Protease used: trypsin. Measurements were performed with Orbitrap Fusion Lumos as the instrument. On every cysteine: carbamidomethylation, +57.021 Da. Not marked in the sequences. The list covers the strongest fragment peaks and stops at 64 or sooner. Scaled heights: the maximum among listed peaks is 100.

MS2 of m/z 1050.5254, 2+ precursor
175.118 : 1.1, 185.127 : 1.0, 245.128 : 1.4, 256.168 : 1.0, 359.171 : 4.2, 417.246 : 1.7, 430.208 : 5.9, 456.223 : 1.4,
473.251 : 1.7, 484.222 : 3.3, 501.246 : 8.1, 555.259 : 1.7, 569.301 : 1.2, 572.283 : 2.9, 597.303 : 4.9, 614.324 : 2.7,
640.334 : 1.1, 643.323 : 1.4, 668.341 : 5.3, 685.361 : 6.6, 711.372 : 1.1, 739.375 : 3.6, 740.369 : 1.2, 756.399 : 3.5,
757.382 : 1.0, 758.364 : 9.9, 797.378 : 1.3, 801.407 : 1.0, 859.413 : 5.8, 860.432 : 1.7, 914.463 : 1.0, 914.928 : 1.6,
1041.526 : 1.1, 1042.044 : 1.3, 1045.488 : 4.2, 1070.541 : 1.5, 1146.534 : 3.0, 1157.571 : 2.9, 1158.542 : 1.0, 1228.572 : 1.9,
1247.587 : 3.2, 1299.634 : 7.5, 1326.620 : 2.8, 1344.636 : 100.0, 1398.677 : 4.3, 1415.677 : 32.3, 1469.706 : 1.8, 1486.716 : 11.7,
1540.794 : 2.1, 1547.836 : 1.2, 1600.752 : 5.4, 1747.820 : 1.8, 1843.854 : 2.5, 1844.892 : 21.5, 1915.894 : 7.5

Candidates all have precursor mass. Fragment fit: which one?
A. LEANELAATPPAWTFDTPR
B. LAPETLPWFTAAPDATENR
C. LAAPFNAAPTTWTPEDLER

C
Per candidate, the matched b and y ions number 1 for A, 4 for B and 19 for C.

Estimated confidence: very strong
Peak annotations:
1344.636,y11
1415.677,y12
1844.892,y16
1486.716,y13
758.364,y6
501.246,internal-PFNAA
1915.894,y17
685.361,b7
430.208,internal-APFN
859.413,y7
1600.752,y14
668.341,b7-NH3
597.303,b6-NH3
359.171,internal-PFN
1045.488,y8
739.375,b8-NH3
756.399,b8
1247.587,y10
1146.534,y9
1326.620,y11-H2O
614.324,b6
1747.820,y15
417.246,y3
245.128,internal-PF
175.118,y1
1041.526,precursor-H2O²⁺
256.168,b3
185.127,b2